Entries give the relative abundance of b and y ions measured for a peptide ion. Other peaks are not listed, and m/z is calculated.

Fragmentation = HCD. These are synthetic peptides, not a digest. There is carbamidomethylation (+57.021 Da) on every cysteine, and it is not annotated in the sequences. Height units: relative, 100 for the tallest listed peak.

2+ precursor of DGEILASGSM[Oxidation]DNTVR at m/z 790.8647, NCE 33
173.056 14.3 (b2)
175.119 28.3 (y1)
274.187 3.8 (y2)
302.098 100.0 (b3)
415.182 27.9 (b4)
489.278 18.6 (y4)
491.717 2.8 (y9^2+)
528.266 6.2 (b5)
604.305 3.2 (y5)
838.372 7.1 (y7)
895.394 27.1 (y8)
982.426 37.1 (y9)
1053.463 49.6 (y10)
1166.547 27.3 (y11)

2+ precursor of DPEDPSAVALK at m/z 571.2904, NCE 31
147.113 85.6 (y1)
213.087 63.2 (b2)
260.197 17.8 (y2)
331.234 19.4 (y3)
342.130 48.3 (b3)
343.216 32.8 (y7^2+)
430.302 11.9 (y4)
457.157 48.2 (b4)
501.340 9.3 (y5)
513.777 45.6 (y10^2+)
685.424 100.0 (y7)
800.451 94.9 (y8)
811.347 3.3 (b8)
929.494 16.8 (y9)
1026.547 2.6 (y10)

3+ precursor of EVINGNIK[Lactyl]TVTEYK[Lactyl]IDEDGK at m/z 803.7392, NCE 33
147.113 20.2 (y1)
204.134 32.2 (y2)
229.118 55.8 (b2)
319.161 26.5 (y3)
342.202 7.0 (b3)
448.204 25.7 (y4)
456.245 5.7 (b4)
470.759 4.7 (b8^2+)
513.267 4.0 (b5)
520.251 7.6 (y8^2+)
563.231 78.4 (y5)
627.310 16.1 (b6)
676.315 100.0 (y6)
740.394 17.7 (b7)
876.431 55.7 (y7)
940.510 11.5 (b8)
1039.494 76.5 (y8)
1168.537 40.7 (y9)
1269.584 79.2 (y10)
1368.653 18.2 (y11)
1469.701 19.7 (y12)

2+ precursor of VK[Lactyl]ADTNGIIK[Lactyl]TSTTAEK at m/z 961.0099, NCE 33
147.113 17.4 (y1)
276.155 6.3 (y2)
300.192 100.0 (b2)
347.193 10.5 (y3)
371.229 30.4 (b3)
448.240 14.2 (y4)
486.256 12.7 (b4)
549.288 17.6 (y5)
587.304 7.8 (b5)
636.320 40.4 (y6)
737.368 59.5 (y7)
758.368 8.6 (b7)
937.484 70.4 (y8)
1050.568 79.7 (y9)
1163.652 10.9 (y10)
1220.673 50.0 (y11)
1334.716 23.5 (y12)
1435.764 21.5 (y13)
1550.791 23.3 (y14)
1621.828 44.5 (y15)

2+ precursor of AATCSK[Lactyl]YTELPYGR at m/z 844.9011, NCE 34
143.081 8.0 (b2)
175.119 8.7 (y1)
232.140 9.0 (y2)
244.129 8.2 (b3)
395.204 4.6 (y3)
492.257 100.0 (y4)
605.341 37.9 (y5)
734.383 18.8 (y6)
835.431 46.9 (y7)
998.494 67.8 (y8)
1198.610 21.8 (y9)
1285.642 37.0 (y10)

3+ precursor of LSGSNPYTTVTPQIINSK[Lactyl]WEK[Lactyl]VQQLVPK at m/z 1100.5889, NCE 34
147.113 15.8 (y1)
201.123 2.2 (b2)
244.166 100.0 (y2)
258.145 1.7 (b3)
343.234 17.4 (y3)
456.318 3.4 (y4)
459.220 5.1 (b5)
584.377 6.0 (y5)
712.435 8.5 (y6)
719.336 2.8 (b7)
811.504 6.1 (y7)
820.384 3.9 (b8)
921.431 3.6 (b9)
1011.620 5.8 (y8)
1020.500 3.6 (b10)
1121.547 8.1 (b11)
1140.662 8.3 (y9)
1326.742 11.1 (y10)
1346.659 6.3 (b13)
1526.858 1.8 (y11)
1613.890 2.2 (y12)
1727.933 2.6 (y13)

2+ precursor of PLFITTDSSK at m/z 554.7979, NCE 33
147.113 36.0 (y1)
211.144 81.7 (b2)
234.145 8.2 (y2)
321.177 17.8 (y3)
358.213 21.3 (b3)
436.204 6.4 (y4)
537.251 15.9 (y5)
638.299 70.5 (y6)
751.383 47.1 (y7)
898.452 100.0 (y8)
1011.536 34.7 (y9)

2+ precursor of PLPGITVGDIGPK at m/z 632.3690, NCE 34
147.113 8.3 (y1)
211.144 29.3 (b2)
244.166 31.1 (y2)
301.187 21.5 (y3)
365.218 2.4 (b4)
414.271 44.1 (y4)
450.263 8.0 (y9^2+)
527.301 63.7 (y11^2+)
529.298 4.8 (y5)
583.843 4.3 (y12^2+)
586.320 35.2 (y6)
685.388 29.2 (y7)
786.436 88.6 (y8)
899.520 24.4 (y9)
956.541 61.8 (y10)
1053.594 100.0 (y11)
1166.678 2.0 (y12)

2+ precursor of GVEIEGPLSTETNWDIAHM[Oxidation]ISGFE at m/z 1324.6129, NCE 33
148.060 5.7 (y1)
157.097 72.9 (b2)
286.140 100.0 (b3)
295.129 6.5 (y2)
352.150 4.3 (y3)
399.224 17.7 (b4)
439.182 6.4 (y4)
528.266 9.6 (b5)
552.266 4.3 (y5)
585.288 7.5 (b6)
682.341 4.8 (b7)
699.302 5.5 (y6)
795.425 4.6 (b8)
836.361 19.0 (y7)
882.457 2.0 (b9)
907.398 14.7 (y8)
1020.482 9.5 (y9)
1135.509 9.5 (y10)
1321.588 6.0 (y11)
1435.631 5.7 (y12)
1536.679 6.9 (y13)
1665.721 4.2 (y14)
1766.769 5.0 (y15)
1853.801 5.2 (y16)